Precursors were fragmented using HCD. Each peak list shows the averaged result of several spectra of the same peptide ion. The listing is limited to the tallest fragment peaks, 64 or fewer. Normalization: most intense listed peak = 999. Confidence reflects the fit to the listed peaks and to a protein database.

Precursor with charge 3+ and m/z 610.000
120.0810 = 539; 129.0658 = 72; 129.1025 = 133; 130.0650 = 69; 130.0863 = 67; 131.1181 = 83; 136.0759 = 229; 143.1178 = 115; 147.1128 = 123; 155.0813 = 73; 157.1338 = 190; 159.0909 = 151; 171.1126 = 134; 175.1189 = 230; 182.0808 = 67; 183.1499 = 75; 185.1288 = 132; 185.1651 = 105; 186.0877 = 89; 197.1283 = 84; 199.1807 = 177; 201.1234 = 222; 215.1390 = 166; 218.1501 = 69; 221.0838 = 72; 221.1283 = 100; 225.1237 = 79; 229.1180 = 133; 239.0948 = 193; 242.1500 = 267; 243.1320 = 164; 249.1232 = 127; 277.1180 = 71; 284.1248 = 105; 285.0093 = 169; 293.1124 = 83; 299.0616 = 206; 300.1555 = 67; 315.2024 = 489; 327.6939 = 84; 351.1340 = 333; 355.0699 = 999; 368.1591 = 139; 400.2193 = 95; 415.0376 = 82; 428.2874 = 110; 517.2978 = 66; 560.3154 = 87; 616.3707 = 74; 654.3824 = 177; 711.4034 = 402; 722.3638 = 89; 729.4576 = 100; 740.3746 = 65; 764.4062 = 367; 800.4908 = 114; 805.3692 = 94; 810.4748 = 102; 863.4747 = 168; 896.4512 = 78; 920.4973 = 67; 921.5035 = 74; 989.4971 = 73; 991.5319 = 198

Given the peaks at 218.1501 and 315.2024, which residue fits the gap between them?
The difference is 97.0523, which corresponds to proline (P), residue mass 97.0528.

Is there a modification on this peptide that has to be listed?
None to report.

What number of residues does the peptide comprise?
Peptide length = 18 residues.

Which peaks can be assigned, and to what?
m/z 147.1128: y1
m/z 218.1501: y2
m/z 315.2024: y3
m/z 428.2874: y4
m/z 654.3824: y6
m/z 327.6939: y6(2+)
m/z 711.4034: y7
m/z 810.4748: y8
m/z 185.1288: b2
m/z 400.2193: b5
m/z 129.1025: y1-H2O
m/z 130.0863: y1-NH3
m/z 201.1234: y2-NH3
m/z 921.5035: y9-NH3
m/z 157.1338: a2
m/z 242.1500: int GAI
m/z 284.1248: int GPE
m/z 120.0810: Imm-F

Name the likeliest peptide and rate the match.
LASGAITFEQVGPELPAK
Est. probability: 99%
Not ruled out: -

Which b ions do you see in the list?
b2 and b5.

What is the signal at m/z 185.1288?
Peak at m/z 185.1288, assigned b2: the first 2 residues (LA), charge 1+.

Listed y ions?
y1, y2, y3, y4, y6, y7 and y8.